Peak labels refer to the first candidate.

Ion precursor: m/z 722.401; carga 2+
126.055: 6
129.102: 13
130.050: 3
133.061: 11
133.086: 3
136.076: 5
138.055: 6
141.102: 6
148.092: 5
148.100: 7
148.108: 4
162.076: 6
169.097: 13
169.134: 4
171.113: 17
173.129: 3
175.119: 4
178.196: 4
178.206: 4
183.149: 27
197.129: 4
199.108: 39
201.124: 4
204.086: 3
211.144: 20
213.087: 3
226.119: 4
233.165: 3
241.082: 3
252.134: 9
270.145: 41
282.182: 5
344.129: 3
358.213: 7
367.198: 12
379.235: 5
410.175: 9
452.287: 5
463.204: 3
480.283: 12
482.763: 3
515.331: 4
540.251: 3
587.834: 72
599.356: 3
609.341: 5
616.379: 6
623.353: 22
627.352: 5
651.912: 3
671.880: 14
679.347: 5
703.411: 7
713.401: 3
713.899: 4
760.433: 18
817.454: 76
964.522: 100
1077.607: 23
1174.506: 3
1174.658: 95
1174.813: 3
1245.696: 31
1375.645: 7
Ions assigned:
y1 +R	175.119
y5	515.331
y6 +T	616.379
y7 +S	703.411
y8 +G	760.433
y9 +G	817.454
y10 +F	964.522
y10^2	482.763
y11 +I	1077.607
y12 +P	1174.658
y12^2	587.834
y13 +A	1245.696
y13^2	623.353
y14^2 +P	671.880
b2 +TP	199.108
b3 +A	270.145
b4 +P	367.198
b5 +I	480.283
b6 +F	627.352
y6-NH3	599.356
b3-H2O	252.134
b6-H2O	609.341
a2	171.113
a5	452.287
precursor-H2O^2	713.401
int. PA-CO	141.102
int. PA	169.097
int. PI-CO	183.149
int. PI	211.144
int. API	282.182
int. PIF	358.213
int. PAPI	379.235
precursor-H2O^2 iso1	713.899
Peptide call: TPAPIFGGSTGGLLR
Match probability: 99%
Modified residues: none; Formula: C65H106N18O19; Monoisotopic mass: 1442.7882 Da; Bond coverage: 11 of 14; Measured neutral mass: 1442.787 Da

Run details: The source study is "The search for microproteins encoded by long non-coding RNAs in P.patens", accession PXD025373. The sample was prepared from Physcomitrium patens. Conditions of this sample: material: gametophore; extract: endogenous peptides. The peptides were measured without protease digestion. Instrument: Q Exactive HF, HCD.